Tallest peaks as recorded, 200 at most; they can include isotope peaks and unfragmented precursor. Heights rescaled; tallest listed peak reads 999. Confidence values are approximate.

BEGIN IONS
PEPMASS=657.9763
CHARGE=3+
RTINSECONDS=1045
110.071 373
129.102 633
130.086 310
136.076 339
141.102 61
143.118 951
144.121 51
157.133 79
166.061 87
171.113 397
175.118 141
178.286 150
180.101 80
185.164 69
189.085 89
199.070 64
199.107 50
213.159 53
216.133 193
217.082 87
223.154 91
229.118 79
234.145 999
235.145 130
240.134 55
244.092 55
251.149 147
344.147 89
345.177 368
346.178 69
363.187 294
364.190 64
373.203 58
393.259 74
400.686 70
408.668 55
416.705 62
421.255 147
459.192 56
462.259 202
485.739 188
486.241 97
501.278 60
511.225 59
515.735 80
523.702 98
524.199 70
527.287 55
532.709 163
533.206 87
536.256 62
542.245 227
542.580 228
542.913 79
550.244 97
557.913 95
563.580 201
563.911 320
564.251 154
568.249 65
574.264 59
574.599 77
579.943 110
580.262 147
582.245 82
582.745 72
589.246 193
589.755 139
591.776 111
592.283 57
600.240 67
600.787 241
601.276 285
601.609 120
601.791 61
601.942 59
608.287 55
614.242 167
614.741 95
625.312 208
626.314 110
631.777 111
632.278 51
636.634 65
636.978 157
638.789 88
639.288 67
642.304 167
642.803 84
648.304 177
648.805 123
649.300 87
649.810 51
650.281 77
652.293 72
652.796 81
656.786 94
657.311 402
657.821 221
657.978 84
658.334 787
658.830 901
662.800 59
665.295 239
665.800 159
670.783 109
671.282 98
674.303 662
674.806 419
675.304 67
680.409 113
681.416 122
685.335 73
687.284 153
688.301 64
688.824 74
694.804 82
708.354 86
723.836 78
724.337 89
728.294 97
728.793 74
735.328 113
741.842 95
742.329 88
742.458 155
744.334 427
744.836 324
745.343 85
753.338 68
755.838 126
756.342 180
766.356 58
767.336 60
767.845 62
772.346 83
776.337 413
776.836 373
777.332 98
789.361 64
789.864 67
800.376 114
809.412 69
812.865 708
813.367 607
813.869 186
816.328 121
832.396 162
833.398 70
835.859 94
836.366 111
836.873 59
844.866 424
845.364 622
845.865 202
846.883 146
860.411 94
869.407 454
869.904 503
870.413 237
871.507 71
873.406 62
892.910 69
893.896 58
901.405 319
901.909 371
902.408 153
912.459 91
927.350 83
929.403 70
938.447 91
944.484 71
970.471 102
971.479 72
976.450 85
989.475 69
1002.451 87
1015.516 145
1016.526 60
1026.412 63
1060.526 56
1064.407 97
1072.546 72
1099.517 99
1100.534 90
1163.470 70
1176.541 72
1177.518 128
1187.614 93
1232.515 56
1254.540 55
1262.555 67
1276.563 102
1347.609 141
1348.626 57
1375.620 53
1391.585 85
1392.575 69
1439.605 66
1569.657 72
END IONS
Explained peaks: 234.145 y2 +SK, 363.187 y3 +E, 462.259 y4 +V, 625.312 y5 +Y, 772.346 y6 +M(+15.99), 873.406 y7 +T, 1002.451 y8 +E, 1232.515 y10 +DD, 694.804 y11++ +R, 776.337 y12++ +Y, 844.866 y13++ +H, 563.580 y13+++, 901.405 y14++ +I, 601.276 y14+++, 171.113 b2 +AV, 421.255 b4 +IH, 970.471 b8, 485.739 b8++, 1099.517 b9 +E, 600.787 b10++ +T, 1347.609 b11 +M(+15.99), 674.303 b11++, 755.838 b12++ +Y, 129.102 y1-H2O, 130.086 y1-NH3, 216.133 y2-H2O, 345.177 y3-H2O, 608.287 y5-NH3, 708.354 y6-CH4SO, 938.447 y8-CH4SO, 662.800 y11-CH4SO++, 744.334 y12-CH4SO++, 767.336 y12-H2O++, 812.865 y13-CH4SO++, 835.859 y13-H2O++, 869.407 y14-CH4SO++, 591.776 b10-H2O++, 665.295 b11-H2O++, 143.118 a2, 393.259 a4, 652.293 precursor-NH3+++, 657.978 precursor+++, 185.164 int(VI-CO), 189.085 int(ES-CO), 199.070 int(ES-H2O), 213.159 int(VI), 217.082 int(ES), 223.154 int(IH-CO), 229.118 int(VE), 251.149 int(IH), 511.225 int(TM(+15.99)YV), 110.071 imm H, 136.076 imm Y, 144.121 a2 iso1, 346.178 y3-H2O iso1, 364.190 y3 iso1, 486.241 b8++ iso1, 563.911 y13+++ iso1, 564.251 y13+++ iso2, 592.283 b10-H2O++ iso1, 601.609 y14+++ iso1, 601.942 y14+++ iso2, 626.314 y5 iso1, 665.800 b11-H2O++ iso1, 674.806 b11++ iso1, 675.304 b11++ iso2, 744.836 y12-CH4SO++ iso1, 745.343 y12-CH4SO++ iso2, 756.342 b12++ iso1, 776.836 y12++ iso1, 777.332 y12++ iso2, 813.367 y13-CH4SO++ iso1, 813.869 y13-CH4SO++ iso2, 836.366 y13-H2O++ iso1, 836.873 y13-H2O++ iso2, 845.364 y13++ iso1, 845.865 y13++ iso2, 869.904 y14-CH4SO++ iso1, 870.413 y14-CH4SO++ iso2, 901.909 y14++ iso1, 902.408 y14++ iso2, 971.479 b8 iso1
Putative IDs:
1) AVIHYRDDETM(+15.99)YVESK (confident, 99%)
Theoretical neutral mass: 1970.9044 Da; Precursor error: +1.4 ppm; Explained intensity: 59%; Bond coverage: 12 of 15; Protein match: Actin-related protein 2/3 complex subunit 2 (Arpc2, Q9CVB6); Protein's organism: Mus musculus; Measured neutral mass: 1970.907 Da; Order taken from the database: A1-V2, S15-K16

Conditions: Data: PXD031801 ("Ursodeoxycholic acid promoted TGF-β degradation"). Taxon: Mus musculus. Enzymatic digestion was performed using trypsin. How were the spectra acquired? On Orbitrap Fusion Lumos, using HCD.